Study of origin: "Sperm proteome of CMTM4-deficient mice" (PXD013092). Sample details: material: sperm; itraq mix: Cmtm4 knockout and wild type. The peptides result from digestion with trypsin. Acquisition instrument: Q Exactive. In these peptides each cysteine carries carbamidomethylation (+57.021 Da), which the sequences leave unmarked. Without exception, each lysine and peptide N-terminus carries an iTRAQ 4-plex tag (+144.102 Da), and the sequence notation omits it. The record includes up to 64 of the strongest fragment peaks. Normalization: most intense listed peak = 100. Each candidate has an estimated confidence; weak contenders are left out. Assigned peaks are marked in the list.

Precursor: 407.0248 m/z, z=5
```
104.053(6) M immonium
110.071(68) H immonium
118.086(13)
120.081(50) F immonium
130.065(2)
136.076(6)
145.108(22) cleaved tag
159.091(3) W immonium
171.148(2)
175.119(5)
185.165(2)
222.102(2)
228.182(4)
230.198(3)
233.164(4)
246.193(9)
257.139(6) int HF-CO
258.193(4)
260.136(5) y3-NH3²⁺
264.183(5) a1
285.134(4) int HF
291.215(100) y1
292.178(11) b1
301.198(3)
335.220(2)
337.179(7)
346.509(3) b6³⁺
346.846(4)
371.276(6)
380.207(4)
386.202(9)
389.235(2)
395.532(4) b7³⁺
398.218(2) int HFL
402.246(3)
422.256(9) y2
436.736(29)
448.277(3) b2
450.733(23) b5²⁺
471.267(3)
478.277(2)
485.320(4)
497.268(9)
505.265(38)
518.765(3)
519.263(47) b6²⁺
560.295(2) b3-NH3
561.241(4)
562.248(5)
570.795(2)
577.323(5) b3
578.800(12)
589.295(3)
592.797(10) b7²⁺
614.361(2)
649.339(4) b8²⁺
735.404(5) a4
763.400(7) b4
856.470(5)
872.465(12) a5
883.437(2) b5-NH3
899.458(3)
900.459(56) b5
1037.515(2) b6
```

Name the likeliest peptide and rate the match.
FREWHHFLVVNMK 0.99